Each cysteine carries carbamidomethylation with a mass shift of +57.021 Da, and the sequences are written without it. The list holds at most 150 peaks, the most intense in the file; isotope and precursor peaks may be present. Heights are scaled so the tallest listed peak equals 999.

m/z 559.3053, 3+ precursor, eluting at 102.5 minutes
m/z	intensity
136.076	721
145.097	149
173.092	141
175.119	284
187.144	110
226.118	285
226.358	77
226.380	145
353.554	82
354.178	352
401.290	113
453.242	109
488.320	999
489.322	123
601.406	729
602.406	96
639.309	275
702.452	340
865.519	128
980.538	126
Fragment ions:
136.08,Imm-Y
145.10,a2
173.09,b2
175.12,y1
226.12,internal-PQ
354.18,internal-PQQ
401.29,y3
488.32,y4
489.32,y4 isotope
601.41,y5
602.41,y5 isotope
639.31,internal-PQQVAD
702.45,y6
865.52,y7
980.54,y8
Assignment: ATPQQVADYTLSLLR
Confidence: 99%
Molecular formula: C74H122N20O24; Theoretical neutral mass: 1674.8941 Da; Mass error: -0.0 ppm; Intensity explained: 90%; Bond coverage: 8 of 14; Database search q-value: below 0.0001; Observed mass: 1674.894 Da

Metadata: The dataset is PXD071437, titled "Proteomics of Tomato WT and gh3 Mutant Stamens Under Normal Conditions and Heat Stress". Organism(s): Solanum lycopersicum. The sample: strain: Micro-Tom; material: stamens from 10 mm floral buds. The enzyme used for digestion was trypsin. Measured on Q Exactive.